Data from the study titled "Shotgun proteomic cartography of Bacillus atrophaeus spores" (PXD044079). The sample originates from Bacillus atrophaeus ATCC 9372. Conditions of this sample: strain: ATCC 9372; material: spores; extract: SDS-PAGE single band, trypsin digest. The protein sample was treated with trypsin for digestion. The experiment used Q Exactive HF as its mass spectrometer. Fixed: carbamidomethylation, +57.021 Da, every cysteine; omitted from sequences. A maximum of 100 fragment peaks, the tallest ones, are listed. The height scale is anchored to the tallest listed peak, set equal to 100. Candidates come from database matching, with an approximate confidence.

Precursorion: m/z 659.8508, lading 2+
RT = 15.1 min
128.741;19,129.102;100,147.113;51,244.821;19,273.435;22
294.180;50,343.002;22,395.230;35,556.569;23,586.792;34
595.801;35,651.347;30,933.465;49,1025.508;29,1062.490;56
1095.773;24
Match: KKEHCQLTFK
Chance of being right: 99%
Modified residues: only the fixed ones
Monoisotopic mass: 1317.6863 Da
Share of listed intensity explained: 78%
Bonds covered: 6 of 9
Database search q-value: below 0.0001
Organism: Bacillus atrophaeus
Measured neutral mass: 1317.687 Da
Order not fixed by the main ion series: H4-L7
Fragment assignments:
* 129.102 = y1-H2O
* 1062.490 = y8
* 147.113 = y1
* 294.180 = y2
* 933.465 = y7
* 395.230 = y3
* 595.801 = y9^2
* 586.792 = b9^2
* 651.347 = parent-NH3^2
* 1025.508 = b8